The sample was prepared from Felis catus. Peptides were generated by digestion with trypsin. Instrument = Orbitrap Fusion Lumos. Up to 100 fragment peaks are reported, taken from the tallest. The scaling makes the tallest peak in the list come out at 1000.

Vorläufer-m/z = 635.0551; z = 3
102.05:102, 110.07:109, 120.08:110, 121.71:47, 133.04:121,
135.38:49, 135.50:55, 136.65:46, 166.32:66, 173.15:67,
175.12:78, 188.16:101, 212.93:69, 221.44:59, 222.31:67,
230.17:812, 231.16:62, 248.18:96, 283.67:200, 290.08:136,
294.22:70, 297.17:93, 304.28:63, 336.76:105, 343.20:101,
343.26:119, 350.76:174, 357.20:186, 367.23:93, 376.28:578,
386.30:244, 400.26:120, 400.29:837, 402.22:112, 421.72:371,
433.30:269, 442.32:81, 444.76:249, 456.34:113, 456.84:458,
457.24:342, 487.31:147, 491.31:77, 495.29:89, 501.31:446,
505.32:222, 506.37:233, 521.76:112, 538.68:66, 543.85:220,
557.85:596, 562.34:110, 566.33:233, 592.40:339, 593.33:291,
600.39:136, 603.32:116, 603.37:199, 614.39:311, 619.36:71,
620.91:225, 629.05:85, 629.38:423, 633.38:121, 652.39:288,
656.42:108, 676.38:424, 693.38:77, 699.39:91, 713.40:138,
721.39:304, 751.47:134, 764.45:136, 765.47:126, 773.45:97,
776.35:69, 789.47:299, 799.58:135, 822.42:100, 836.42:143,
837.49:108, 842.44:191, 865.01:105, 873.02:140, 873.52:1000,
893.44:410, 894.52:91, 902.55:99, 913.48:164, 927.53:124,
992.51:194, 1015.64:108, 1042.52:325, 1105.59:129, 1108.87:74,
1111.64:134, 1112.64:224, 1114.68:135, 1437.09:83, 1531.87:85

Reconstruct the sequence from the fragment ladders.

The precursor has m/z 635.0551 and charge 3+, which gives a neutral mass of 1902.143 Da.

y series, read from the C-terminus, beginning at water plus a proton (19.018):
y1 376.28: +357.26 = K(+229.16)
y2 505.32: +129.04 = E
y3 619.36: +114.04 = N
y4 676.38: +57.02 = G
y5 789.47: +113.09 = L/I
y6 902.55: +113.08 = L/I
y7 1015.64: +113.09 = L/I
Delta mass, final y ion to intact peptide (MH+): 887.51 = a stretch that the mass alone does not identify

Combined: <887.51>LLLGNEK(+229.16). These steps give only the mass of each gap. Any L could be I.

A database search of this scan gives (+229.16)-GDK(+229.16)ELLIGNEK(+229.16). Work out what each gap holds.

887.51 = (+229.16)-GDK(+229.16)E (calculated 887.512)
The peptide's calculated mass is 1902.139 Da.

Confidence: very high
Marked peaks: immonium E at 102.05; tag ion at 230.17; y(1) at 376.28; b(2) at 402.22; b(4) 2+ at 444.76; y(2)-H2O at 487.31; b(5) 2+ at 501.31; y(2) at 505.32; b(6) 2+ at 557.85; internal K(+229.16)EL at 600.39; b(7) 2+ at 614.39; y(3) at 619.36; precursor-H2O 3+ at 629.05; precursor-NH3 3+ at 629.38; y(4) at 676.38; y(9) 2+ at 751.47; b(10) 2+ at 764.45; y(5) at 789.47; y(6) at 902.55; y(7) at 1015.64